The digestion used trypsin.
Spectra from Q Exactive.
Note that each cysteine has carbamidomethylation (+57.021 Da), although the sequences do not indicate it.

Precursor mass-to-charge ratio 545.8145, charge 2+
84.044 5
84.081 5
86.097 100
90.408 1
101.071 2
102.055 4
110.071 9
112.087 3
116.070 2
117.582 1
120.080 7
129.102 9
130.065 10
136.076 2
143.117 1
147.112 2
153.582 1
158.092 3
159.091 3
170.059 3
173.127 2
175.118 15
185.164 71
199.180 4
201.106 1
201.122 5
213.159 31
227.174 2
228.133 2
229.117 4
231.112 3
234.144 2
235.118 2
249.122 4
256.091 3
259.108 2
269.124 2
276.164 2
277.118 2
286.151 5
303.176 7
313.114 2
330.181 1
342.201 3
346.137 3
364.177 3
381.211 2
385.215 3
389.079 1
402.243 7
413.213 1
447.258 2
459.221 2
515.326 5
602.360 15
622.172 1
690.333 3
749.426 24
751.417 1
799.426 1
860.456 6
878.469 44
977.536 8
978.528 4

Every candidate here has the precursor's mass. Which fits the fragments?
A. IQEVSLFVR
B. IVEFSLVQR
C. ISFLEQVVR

Best fit: B
Match counts for b and y ions: 2 for A, 10 for B and 3 for C.

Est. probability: 99%
Peak annotations: y1+ = 175.118, y2+ = 303.176, y3+ = 402.243, y4+ = 515.326, y5+ = 602.360, y6+ = 749.426, y7+ = 878.469, y8+ = 977.536, b2+ = 213.159, b3+ = 342.201, y1-NH3+ = 158.092, y2-NH3+ = 286.151, y3-NH3+ = 385.215, y7-H2O+ = 860.456, a2+ = 185.164, internal-SL-CO = 173.127, internal-SL = 201.122, internal-VQ = 228.133, internal-VE = 229.117, internal-EF-CO = 249.122, internal-EF-H2O = 259.108, internal-EF = 277.118, internal-FSLV = 447.258, imm(E-H2O) = 84.044, imm(L/I) = 86.097, imm(Q) = 101.071, imm(E) = 102.055, imm(R-NH3) = 112.087, imm(F) = 120.080